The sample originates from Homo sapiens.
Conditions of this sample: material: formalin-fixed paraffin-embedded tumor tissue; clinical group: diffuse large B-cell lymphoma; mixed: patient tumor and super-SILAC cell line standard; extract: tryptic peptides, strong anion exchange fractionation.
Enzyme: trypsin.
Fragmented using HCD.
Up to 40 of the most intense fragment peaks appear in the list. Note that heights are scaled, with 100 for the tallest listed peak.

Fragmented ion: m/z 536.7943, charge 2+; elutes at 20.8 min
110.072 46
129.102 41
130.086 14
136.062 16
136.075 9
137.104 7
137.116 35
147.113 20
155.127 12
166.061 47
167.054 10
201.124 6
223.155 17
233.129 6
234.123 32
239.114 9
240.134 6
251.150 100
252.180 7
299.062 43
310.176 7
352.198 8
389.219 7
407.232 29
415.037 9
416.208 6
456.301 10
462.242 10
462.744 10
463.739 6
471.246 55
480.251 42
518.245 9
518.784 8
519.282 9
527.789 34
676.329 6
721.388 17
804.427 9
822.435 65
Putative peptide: no peptide assigned
Neutral mass: 1071.574 Da